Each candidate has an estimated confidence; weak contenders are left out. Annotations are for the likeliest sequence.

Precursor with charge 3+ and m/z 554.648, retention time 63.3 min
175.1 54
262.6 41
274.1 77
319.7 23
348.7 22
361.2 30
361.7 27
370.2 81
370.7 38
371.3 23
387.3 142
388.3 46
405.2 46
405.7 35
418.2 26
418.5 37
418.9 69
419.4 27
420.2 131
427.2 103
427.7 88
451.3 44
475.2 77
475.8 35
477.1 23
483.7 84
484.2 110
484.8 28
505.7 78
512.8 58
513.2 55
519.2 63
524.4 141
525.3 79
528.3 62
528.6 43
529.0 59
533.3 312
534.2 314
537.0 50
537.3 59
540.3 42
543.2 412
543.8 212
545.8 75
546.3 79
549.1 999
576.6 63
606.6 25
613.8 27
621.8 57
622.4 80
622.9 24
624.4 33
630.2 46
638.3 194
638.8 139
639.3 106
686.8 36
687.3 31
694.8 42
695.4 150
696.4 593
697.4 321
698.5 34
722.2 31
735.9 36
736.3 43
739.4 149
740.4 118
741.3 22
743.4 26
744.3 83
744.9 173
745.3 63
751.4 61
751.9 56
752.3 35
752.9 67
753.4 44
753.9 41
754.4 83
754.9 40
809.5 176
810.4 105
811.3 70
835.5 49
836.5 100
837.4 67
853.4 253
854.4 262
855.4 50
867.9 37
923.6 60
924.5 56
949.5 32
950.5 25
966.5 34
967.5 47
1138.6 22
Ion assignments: 175.1: y1, 274.1: y2, 319.7: y5 2+, 370.2: y6 2+ or y3-NH3, 387.3: y3, 388.3: y3 isotope, 420.2: b1, 427.2: y7 2+, 484.2: y8 2+, 524.4: y4, 533.3: b2, 621.8: y10 2+, 638.8: b8 2+, 696.4: b3, 697.4: b3 isotope, 739.4: y6, 744.9: b10 2+, 809.5: b4, 810.4: b4 isotope, 836.5: y7-NH3, 837.4: y7-NH3 isotope, 853.4: y7, 923.6: b5, 966.5: y8, 1138.6: b7
Assignment: [TMTpro]-DIYLNTNHLVR (0.99)
PTMs: a TMTpro tag on the N-terminus | Formula: C68[13C]7H121N19[15N]2O21 | Intensity explained: 37% | Taxon: Streptomyces formicae | Residues the ladder does not order: none

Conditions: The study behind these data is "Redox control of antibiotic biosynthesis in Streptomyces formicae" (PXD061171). The sample was prepared from Streptomyces formicae. Sample details: material: whole-cell biomass; medium: SFM agar; time: 5 days growth. Protease: trypsin. Measured on Orbitrap Eclipse (CID). Fragments were measured at unit resolution, so match them within 0.5 m/z.